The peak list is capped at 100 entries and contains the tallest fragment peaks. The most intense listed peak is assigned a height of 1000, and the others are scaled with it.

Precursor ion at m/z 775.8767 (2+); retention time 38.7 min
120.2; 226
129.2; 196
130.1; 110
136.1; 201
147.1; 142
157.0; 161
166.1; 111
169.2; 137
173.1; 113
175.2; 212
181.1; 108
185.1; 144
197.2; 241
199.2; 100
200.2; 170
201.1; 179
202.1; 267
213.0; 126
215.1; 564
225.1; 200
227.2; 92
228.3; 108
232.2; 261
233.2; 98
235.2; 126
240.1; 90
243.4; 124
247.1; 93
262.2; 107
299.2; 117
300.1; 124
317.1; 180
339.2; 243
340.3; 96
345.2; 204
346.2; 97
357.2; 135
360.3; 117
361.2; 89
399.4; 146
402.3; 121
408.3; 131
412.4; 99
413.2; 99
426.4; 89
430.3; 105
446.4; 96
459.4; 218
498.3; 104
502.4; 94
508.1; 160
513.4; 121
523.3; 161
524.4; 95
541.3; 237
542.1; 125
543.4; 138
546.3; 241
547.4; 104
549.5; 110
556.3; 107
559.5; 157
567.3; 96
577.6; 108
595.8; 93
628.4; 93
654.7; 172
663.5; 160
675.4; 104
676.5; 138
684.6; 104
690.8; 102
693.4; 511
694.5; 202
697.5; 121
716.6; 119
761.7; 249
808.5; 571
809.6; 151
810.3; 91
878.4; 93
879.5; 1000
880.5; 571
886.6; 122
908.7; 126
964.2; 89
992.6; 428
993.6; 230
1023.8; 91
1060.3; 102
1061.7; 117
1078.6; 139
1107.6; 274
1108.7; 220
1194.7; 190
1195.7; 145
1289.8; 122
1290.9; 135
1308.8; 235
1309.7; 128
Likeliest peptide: ELNSDIADFSNIGR, 99%
Formula: C65H103N19O25; Matched intensity: 45%; Cleavages seen: 12 of 13; Source protein: Cytosol aminopeptidase (pepA, P57448)
Ions assigned: 120.2 -> Imm-F, 175.2 -> y1+, 215.1 -> a2+, 232.2 -> y2+, 339.2 -> b3-H2O+, 345.2 -> y3+, 357.2 -> b3+, 459.4 -> y4+, 541.3 -> b5-H2O+, 546.3 -> y5+, 547.4 -> y5+ isotope, 675.4 -> y6-H2O+, 693.4 -> y6+, 694.5 -> y6+ isotope, 808.5 -> y7+, 809.6 -> y7+ isotope, 879.5 -> y8+, 880.5 -> y8+ isotope, 992.6 -> y9+, 993.6 -> y9+ isotope, 1107.6 -> y10+, 1108.7 -> y10+ isotope, 1194.7 -> y11+, 1195.7 -> y11+ isotope, 1308.8 -> y12+, 1309.7 -> y12+ isotope

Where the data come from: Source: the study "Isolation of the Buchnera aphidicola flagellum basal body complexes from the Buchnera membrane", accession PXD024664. Sample from Buchnera aphidicola str. APS (Acyrthosiphon pisum). Sample details: strain: APS (symbiont of Acyrthosiphon pisum); material: Buchnera cells isolated from pea aphids; host: Acyrthosiphon pisum line LSR1, 4th instar. The digest was prepared with trypsin. The mass spectrometer used for acquisition was Orbitrap Fusion. Expect fragment mass errors of up to 0.5 m/z.